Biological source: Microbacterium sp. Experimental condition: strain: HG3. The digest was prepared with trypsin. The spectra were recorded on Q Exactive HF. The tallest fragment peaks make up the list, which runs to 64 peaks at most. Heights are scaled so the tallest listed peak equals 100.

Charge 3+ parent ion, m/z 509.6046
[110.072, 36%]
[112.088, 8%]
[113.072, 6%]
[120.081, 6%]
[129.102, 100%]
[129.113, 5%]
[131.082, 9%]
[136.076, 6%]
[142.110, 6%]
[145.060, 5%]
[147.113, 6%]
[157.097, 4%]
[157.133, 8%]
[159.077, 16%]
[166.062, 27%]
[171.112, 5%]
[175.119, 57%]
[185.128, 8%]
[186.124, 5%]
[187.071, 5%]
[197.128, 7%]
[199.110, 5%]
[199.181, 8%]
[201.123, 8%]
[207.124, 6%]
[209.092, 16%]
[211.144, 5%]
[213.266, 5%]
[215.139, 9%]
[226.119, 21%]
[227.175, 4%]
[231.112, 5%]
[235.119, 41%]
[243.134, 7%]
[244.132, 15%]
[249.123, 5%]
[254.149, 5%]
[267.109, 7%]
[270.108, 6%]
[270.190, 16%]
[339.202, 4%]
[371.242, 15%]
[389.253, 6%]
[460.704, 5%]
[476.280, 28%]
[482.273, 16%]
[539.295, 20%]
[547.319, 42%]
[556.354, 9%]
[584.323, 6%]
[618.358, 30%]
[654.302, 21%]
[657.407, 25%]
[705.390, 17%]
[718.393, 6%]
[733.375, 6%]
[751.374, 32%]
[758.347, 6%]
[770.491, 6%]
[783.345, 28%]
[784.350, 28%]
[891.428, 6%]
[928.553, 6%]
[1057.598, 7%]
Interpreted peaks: 175.119 (y1), 389.253 (y3), 476.280 (y4), 547.319 (y5), 618.358 (y6), 705.390 (y7), 270.190 (b2), 482.273 (b4), 539.295 (b5), 751.374 (b7), 371.242 (y3-H2O), 186.124 (y3-H2O²⁺), 891.428 (b9-H2O), 129.113 (a1), 270.108 (internal-PDG), 112.088 (imm(R-NH3))
Leading candidate: RLPDGPDASAASLTR
Certainty: 99%
Mods: none | Calculated monoisotopic mass: 1525.7849 Da | Precursor error: +4.6 ppm | Matched intensity: 34% | Cleavages seen: 10 of 14 | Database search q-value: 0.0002 | Residues whose order the peaks leave open: R1-L2, P3-D4, P6-D7, L13-T14
Likely co-fragmented peptide: DKILESALTGKPVR (3+, m/z 509.63): 244.132 (b2), 556.354 (y5), 657.407 (y6), 770.491 (y7), 928.553 (y9), 1057.598 (y10)